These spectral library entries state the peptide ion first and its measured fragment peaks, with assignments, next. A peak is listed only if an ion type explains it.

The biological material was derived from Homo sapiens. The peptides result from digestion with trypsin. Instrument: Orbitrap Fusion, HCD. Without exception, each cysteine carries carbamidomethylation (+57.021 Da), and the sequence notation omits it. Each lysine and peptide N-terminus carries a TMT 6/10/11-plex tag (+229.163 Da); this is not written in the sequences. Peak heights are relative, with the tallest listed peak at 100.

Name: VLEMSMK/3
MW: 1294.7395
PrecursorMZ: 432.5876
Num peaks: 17
191.084 8 internal MS-CO
219.080 2 internal MS
230.170 48 cleaved tag
301.242 13 a1
329.238 34 b1
376.275 100 y1
414.325 3 a2
442.321 29 b2
507.316 26 y2
543.368 12 a3
571.365 75 b3
594.347 27 y3
674.415 2 a4
702.405 12 b4
725.386 2 y4
771.425 3 b5-H2O
789.441 3 b5
Certainty: 99%

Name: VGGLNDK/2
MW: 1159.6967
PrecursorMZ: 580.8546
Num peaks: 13
230.170 100 cleaved tag
301.242 16 a1
329.238 17 b1
376.275 42 y1
386.261 5 b2
443.283 4 b3
491.302 7 y2
556.356 3 b4
605.347 7 y3
670.401 5 b5
775.443 5 y5
785.437 17 b6
832.471 22 y6
Certainty: 99%

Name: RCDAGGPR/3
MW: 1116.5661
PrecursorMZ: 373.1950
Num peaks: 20
133.043 14 imm C(cam)
158.093 20 y1-NH3
175.119 63 y1
193.639 17 b1 2+
230.170 10 cleaved tag
255.143 37 y2-NH3
272.171 18 y2
312.166 18 y3-NH3
322.658 7 b3-NH3 2+
329.192 17 y3
331.167 100 b3 2+
369.189 17 y4-NH3
386.214 94 y4
386.269 14 b1
395.196 33 b5 2+
423.707 93 b6 2+
457.251 93 y5
529.269 12 b2-NH3
644.301 43 b3-NH3
732.308 15 y7
Certainty: 99%

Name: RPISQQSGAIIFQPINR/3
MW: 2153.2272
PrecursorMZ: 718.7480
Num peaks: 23
120.080 51 imm F
175.118 68 y1
230.170 76 cleaved tag
272.136 28 y2-NH3
470.279 22 b6 2+
482.271 45 y4-NH3
499.296 88 y4
513.793 19 b7 2+
542.305 80 b8 2+
577.826 92 b9 2+
579.381 17 b3-NH3
627.365 61 y5
634.367 67 b10 2+
690.910 32 b11 2+
774.422 100 y6
887.508 72 y7
1000.581 37 y8
1126.653 28 a9
1128.641 29 y10
1154.643 33 b9
1215.675 31 y11
1239.728 19 a10
1267.723 16 b10
Certainty: 99%

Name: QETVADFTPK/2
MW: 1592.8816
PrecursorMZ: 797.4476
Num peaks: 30
120.080 6 imm F
230.170 71 cleaved tag
330.232 14 a1
358.228 31 b1
376.274 14 y1
459.274 8 a2
473.327 100 y2
487.271 27 b2
560.325 5 a3
570.309 4 b3-H2O
574.373 14 y3
588.318 31 b3
659.392 8 a4
669.371 5 b4-H2O
687.386 24 b4
721.440 26 y4
758.422 14 b5
788.437 5 precursor-H2O 2+
836.472 9 y5
856.423 3 b6-NH3
873.450 59 b6
907.506 14 y6
992.528 7 a7
1006.572 3 y7
1020.518 22 b7
1093.565 5 a8
1103.551 5 b8-H2O
1107.614 6 y8
1121.562 16 b8
1236.657 5 y9
Certainty: 99%

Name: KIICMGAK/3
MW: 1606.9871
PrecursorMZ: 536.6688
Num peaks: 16
133.043 4 imm C(cam)
230.170 100 cleaved tag
294.218 15 b1 2+
350.758 12 b2 2+
376.275 34 y1
407.300 9 b3 2+
447.313 4 y2
487.317 8 b4 2+
504.333 15 y3
552.834 4 b5 2+
581.345 7 b6 2+
587.425 4 b1
635.371 7 y4
795.406 9 y5
908.484 7 y6
1021.568 5 y7
Certainty: 99%